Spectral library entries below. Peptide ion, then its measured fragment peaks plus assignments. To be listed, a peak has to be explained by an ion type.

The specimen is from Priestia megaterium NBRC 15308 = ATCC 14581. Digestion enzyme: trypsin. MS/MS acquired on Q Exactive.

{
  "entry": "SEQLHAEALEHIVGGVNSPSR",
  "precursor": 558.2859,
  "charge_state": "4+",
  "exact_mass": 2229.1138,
  "moz": [175.119, 189.087, 201.087, 217.082, 262.151, 359.202, 446.237, 543.252, 560.278, 756.363, 773.388, 855.439, 1108.526, 1217.593, 1245.587, 1358.667],
  "y": [74, 23, 19, 13, 15, 59, 37, 16, 43, 16, 30, 24, 47, 18, 100, 17],
  "ion": ["y1+", "a2+", "internal AE", "b2+", "y2+", "y3+", "y4+", "y5-NH3+", "y5+", "y8-NH3+", "y8+", "y9-NH3+", "b10+", "a11+", "b11+", "b12+"]
}
ID confidence: 0.99

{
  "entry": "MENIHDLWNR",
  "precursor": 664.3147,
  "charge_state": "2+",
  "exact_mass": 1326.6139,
  "moz": [104.053, 110.071, 112.087, 175.119, 233.094, 253.091, 261.091, 272.134, 289.160, 375.132, 420.708, 475.243, 588.324, 703.353, 840.399, 1049.530],
  "y": [41, 56, 16, 100, 19, 16, 35, 16, 17, 20, 19, 17, 83, 69, 25, 38],
  "ion": ["immonium M", "immonium H", "immonium R-NH3", "y1+", "a2+", "internal HD", "b2+", "y2-NH3+", "y2+", "b3+", "y6++", "y3+", "y4+", "y5+", "y6+", "y8-H2O+"]
}
ID confidence: 0.99